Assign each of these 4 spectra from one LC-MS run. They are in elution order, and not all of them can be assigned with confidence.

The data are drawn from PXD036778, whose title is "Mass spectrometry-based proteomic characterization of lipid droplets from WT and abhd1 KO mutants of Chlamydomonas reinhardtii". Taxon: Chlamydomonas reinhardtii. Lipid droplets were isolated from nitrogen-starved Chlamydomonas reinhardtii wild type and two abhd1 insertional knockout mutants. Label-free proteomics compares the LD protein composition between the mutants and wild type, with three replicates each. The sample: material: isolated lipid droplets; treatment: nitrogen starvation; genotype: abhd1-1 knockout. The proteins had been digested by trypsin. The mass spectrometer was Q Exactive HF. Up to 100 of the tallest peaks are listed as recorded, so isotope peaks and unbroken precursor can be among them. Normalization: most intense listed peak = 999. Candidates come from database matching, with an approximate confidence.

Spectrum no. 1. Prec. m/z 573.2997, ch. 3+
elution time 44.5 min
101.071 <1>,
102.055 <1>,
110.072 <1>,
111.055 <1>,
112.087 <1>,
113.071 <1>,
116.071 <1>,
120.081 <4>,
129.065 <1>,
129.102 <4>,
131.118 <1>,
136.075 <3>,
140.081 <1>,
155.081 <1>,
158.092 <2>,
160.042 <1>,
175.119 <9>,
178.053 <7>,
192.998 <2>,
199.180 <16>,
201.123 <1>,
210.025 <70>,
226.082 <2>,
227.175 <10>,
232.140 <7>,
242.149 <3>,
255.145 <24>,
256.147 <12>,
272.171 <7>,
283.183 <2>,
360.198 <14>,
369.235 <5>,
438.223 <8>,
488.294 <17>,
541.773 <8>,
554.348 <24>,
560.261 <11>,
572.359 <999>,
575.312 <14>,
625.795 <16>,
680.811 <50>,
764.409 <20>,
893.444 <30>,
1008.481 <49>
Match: LLIQNQDEM[+31.9898]IKQGR (confidence 85%)
Precursor mass error: -3.3 ppm; Cleavages seen: 9 of 13; Order taken from the database: I3-Q4, N5-Q6, M9-I10
Peak assignments: 175.119 -> y1; 232.140 -> y2; 360.198 -> y3; 488.294 -> y4; 764.409 -> y6; 893.444 -> y7; 1008.481 -> y8; 625.795 -> y10^2+; 227.175 -> b2; 158.092 -> y1-17; 438.223 -> y7-18^2+; 560.261 -> y9-17^2+; 680.811 -> y11-18^2+; 199.180 -> a2; 242.149 -> internal IQ; 101.071 -> immonium Q; 102.055 -> immonium E; 112.087 -> immonium R-17

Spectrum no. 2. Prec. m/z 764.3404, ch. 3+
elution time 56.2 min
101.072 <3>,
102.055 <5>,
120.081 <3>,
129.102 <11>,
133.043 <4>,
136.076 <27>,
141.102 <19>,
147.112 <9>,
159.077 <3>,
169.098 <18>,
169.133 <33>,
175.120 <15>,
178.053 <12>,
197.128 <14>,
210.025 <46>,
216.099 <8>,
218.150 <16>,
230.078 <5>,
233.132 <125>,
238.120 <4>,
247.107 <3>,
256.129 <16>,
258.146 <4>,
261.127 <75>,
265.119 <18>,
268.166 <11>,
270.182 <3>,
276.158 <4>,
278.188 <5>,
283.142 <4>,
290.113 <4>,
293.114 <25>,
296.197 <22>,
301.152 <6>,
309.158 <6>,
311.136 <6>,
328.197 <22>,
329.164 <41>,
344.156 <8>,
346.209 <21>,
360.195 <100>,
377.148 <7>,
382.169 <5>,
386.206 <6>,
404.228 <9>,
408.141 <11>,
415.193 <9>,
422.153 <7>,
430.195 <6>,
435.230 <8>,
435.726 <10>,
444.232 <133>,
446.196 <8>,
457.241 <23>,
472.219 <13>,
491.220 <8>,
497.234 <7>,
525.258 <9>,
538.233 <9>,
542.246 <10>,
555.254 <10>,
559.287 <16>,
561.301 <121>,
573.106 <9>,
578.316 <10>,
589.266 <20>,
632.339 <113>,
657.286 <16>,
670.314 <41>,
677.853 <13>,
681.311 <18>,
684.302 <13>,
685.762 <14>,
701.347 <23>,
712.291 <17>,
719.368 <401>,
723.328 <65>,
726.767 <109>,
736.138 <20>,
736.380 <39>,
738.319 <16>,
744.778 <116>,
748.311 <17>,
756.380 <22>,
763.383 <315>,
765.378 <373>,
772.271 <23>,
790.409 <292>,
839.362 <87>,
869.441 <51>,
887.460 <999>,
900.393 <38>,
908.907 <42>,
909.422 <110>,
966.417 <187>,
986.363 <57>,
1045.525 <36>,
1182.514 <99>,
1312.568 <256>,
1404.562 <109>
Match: M[+15.9949]LVDGGVEYEDGTPASASQQAK, carrying a sodium ion in place of a proton (+21.982 Da) at an undetermined site (confidence 90%)
Peak assignments: 147.112 -> y1; 218.150 -> y2; 346.209 -> y3; 561.301 -> y5; 632.339 -> y6; 719.368 -> y7; 790.409 -> y8; 887.460 -> y9; 444.232 -> y9^2+; 1045.525 -> y11; 908.907 -> y18^2+; 966.417 -> y19^2+; 261.127 -> b2; 360.195 -> b3; 589.266 -> b6; 1404.562 -> b13; 129.102 -> y1-18; 328.197 -> y3-18; 457.241 -> y4-17; 869.441 -> y9-18; 435.230 -> y9-18^2+; 900.393 -> y18-17^2+; 197.128 -> b2-64; 296.197 -> b3-64; 233.132 -> a2; 141.102 -> internal PA-28; 159.077 -> internal GT; 169.098 -> internal PA; 216.099 -> internal SQ; 230.078 -> internal DGG; 238.120 -> internal GTP-18; 256.129 -> internal GTP; 265.119 -> internal EY-28; 293.114 -> internal EY; 344.156 -> internal SQQ; 415.193 -> internal ASQQ; 422.153 -> internal EYE; 101.072 -> immonium Q; 102.055 -> immonium E; 136.076 -> immonium Y

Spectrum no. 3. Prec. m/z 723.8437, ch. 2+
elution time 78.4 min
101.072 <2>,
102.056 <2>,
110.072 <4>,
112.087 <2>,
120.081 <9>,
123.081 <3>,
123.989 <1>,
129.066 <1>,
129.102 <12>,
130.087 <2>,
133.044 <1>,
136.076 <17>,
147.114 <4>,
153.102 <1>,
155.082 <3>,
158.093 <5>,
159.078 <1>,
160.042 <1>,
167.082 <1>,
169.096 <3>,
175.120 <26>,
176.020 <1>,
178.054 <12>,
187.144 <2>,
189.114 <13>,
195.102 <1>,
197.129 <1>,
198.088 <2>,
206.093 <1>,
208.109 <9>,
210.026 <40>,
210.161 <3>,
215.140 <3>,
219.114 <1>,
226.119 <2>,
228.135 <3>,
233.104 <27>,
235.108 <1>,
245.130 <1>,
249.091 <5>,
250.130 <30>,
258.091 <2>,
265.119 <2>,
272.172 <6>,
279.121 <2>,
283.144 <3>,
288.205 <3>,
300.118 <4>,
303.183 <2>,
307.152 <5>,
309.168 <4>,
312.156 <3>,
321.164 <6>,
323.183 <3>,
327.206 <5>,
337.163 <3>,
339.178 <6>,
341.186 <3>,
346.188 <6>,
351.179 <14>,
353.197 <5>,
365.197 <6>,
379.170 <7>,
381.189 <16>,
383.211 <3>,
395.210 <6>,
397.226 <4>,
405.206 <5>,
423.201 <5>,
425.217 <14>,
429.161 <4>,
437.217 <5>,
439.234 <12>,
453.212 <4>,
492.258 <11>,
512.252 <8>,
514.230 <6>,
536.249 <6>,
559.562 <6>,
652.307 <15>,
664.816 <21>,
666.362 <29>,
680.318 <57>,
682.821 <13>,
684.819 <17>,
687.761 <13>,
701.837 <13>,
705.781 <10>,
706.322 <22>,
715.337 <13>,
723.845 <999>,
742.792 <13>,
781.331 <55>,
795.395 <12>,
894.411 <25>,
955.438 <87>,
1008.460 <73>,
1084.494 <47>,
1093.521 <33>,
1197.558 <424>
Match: no reliable match

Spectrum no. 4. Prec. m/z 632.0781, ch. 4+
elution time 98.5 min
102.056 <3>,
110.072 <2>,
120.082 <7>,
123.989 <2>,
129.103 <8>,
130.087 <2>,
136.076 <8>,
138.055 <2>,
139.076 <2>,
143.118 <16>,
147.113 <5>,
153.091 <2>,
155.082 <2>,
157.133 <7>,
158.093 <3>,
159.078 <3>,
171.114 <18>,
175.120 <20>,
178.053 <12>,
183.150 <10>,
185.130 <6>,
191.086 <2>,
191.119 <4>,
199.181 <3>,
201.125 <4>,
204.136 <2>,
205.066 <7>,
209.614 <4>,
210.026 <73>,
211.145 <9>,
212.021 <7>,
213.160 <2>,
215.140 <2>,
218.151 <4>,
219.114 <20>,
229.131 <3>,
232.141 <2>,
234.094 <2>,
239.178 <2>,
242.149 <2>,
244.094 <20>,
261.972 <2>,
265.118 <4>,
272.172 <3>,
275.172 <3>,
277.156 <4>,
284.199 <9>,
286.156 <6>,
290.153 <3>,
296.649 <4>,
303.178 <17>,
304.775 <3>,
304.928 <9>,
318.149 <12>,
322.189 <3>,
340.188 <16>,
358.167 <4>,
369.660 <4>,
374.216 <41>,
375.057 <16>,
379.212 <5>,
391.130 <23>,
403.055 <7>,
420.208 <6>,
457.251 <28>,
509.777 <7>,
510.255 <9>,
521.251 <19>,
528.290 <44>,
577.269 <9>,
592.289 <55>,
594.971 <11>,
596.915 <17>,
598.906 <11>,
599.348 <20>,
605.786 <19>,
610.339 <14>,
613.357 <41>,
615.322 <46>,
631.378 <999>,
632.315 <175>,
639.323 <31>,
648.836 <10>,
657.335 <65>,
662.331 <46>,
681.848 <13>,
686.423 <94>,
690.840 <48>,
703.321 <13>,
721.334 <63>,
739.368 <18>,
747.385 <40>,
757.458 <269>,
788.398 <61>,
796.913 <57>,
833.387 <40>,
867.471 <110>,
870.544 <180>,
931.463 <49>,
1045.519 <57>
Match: none found